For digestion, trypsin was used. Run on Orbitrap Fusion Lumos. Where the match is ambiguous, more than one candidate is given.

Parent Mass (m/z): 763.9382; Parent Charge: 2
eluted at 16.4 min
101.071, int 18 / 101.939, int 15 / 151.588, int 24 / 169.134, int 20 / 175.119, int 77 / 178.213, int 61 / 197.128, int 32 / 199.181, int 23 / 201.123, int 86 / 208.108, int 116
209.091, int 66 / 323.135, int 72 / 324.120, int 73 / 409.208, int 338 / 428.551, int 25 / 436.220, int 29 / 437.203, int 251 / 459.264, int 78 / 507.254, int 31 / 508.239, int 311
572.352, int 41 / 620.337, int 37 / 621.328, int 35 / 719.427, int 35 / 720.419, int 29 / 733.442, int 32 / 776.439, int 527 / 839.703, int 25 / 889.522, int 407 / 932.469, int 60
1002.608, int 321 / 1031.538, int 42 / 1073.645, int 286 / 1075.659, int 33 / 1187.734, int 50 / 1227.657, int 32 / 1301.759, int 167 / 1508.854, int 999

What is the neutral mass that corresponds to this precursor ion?
1525.862 Da, i.e. (m/z − 1.00728) × 2.

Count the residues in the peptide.
Number of residues: 14.

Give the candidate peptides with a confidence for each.
QPDIALLGFLGVQR, probability 99%

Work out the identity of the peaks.
101.071 a1; 175.119 y1; 208.108 b2-H2O; 209.091 b2-NH3; 323.135 b3-H2O; 324.120 b3-NH3; 436.220 b4-H2O; 437.203 b4-NH3; 459.264 y4; 507.254 b5-H2O; 508.239 b5-NH3; 572.352 y5; 620.337 b6-H2O; 621.328 b6-NH3; 719.427 y6; 776.439 y7; 889.522 y8; 1002.608 y9; 1073.645 y10; 1301.759 y12

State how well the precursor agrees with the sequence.
The theoretical value, m/z 763.9381, yields a relative error of +0.1 ppm.

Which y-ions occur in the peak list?
y1, y4, y5, y6, y7, y8, y9, y10 and y12.

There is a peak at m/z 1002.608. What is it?
The ion observed at m/z 1002.608 is y9. It represents the last 9 residues (LLGFLGVQR), charge 1+.